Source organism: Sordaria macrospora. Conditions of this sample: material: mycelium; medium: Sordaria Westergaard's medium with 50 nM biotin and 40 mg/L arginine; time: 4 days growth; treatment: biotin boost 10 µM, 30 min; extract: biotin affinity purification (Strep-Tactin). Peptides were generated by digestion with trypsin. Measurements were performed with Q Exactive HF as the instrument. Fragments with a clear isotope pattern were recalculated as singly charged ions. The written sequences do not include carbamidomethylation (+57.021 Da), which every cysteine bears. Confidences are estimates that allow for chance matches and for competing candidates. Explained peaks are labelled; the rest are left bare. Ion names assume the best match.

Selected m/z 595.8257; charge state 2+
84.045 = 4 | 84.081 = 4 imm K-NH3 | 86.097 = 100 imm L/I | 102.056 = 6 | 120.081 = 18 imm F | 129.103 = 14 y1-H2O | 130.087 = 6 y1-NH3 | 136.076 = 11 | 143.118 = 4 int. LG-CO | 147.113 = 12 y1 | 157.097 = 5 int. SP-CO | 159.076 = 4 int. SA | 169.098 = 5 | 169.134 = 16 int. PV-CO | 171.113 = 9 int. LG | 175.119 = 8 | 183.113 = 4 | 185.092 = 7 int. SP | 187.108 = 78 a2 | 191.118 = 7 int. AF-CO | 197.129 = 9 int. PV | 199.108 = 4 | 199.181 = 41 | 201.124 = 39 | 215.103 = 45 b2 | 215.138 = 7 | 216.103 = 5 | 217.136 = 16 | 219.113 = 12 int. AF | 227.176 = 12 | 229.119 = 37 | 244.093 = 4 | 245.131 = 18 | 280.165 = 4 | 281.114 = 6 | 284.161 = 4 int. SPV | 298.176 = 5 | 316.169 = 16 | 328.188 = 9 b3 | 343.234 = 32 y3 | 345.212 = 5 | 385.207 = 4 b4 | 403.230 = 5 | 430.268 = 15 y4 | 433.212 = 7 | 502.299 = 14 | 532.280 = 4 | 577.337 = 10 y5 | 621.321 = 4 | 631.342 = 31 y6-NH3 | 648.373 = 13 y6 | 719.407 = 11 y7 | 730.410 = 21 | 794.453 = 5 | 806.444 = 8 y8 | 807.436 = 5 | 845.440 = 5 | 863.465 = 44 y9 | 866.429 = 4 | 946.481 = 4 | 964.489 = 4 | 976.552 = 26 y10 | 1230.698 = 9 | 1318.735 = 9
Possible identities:
- DVLGSAAFSPVK - 0.99
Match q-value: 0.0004 | Specificity: one end was not made by the enzyme